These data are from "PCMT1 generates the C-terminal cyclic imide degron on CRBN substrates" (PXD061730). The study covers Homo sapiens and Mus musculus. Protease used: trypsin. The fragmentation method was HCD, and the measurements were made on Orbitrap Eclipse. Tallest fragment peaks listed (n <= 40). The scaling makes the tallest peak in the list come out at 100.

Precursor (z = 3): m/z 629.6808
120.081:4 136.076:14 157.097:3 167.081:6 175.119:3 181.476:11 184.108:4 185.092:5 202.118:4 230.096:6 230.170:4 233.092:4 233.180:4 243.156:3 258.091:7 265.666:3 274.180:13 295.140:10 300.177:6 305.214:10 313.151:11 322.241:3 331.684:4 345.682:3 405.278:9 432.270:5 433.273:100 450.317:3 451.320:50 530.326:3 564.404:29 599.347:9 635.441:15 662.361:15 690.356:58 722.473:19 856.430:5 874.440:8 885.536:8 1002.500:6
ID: [+304.2071]-QPC[+57.0215]PSQYSAIK[+304.2071] - 99%
Modified residues: a TMTpro tag on the N-terminus, carbamidomethylation on C3 and a TMTpro tag on K11; Mass error: -0.6 ppm; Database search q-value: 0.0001; Stretches of unproven order: P4-S5
Peaks accounted for: b1+ = 433.273; b3+ = 690.356; y1+ = 451.320; y2+ = 564.404; y4+ = 722.473; a3+ = 662.361; y3+ = 635.441; Imm-Y = 136.076; internal-PSQ = 313.151; internal-PSQ-H2O = 295.140; intact tag = 305.214; a1+ = 405.278; y8++ = 599.347; y5+ = 885.536; b5+ = 874.440; internal-PC[+57.0215] = 258.091; b6+ = 1002.500; internal-PS-H2O = 167.081; internal-PC[+57.0215]-CO = 230.096; internal-PS = 185.092; b5-H2O+ = 856.430; internal-PS-CO = 157.097; b2+ = 530.326